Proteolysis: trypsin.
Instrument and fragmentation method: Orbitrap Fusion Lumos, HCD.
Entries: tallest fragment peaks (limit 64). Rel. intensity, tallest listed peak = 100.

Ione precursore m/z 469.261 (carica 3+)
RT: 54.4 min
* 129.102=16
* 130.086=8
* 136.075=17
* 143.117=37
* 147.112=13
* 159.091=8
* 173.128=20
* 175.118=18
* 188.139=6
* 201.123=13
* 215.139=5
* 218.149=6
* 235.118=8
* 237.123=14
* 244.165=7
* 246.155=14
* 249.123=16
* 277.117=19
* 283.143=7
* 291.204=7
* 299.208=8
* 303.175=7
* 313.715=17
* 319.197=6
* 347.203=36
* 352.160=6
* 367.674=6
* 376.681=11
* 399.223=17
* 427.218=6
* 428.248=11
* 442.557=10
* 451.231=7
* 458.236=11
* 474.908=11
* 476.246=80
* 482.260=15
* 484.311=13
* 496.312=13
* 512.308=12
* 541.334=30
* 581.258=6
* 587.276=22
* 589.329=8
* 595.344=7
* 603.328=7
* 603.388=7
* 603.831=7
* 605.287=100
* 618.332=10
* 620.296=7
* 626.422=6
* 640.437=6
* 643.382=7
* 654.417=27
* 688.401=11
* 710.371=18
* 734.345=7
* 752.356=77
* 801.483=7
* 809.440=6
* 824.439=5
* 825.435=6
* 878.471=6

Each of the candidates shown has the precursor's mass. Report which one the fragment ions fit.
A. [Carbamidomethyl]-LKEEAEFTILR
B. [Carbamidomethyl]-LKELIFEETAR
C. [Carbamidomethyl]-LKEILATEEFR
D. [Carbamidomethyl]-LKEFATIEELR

B, [Carbamidomethyl]-LKELIFEETAR. Matched b and y ions by option: 4 for A, 13 for B, 9 for C and 4 for D.

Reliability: 85%
Identified fragments: 143.117: a1 | 175.118: y1 | 246.155: y2 | 249.123: FE-CO internal | 277.117: FE internal | 299.208: b2 | 319.197: b5-NH3^2+ | 347.203: y3 | 367.674: y6-H2O^2+ | 376.681: y6^2+ | 428.248: b3 | 458.236: y4-H2O | 476.246: y4 | 484.311: KELI internal | 541.334: b4 | 587.276: y5-H2O | 605.287: y5 | 618.332: y10^2+ | 626.422: a5 | 654.417: b5 | 734.345: y6-H2O | 752.356: y6 | 801.483: b6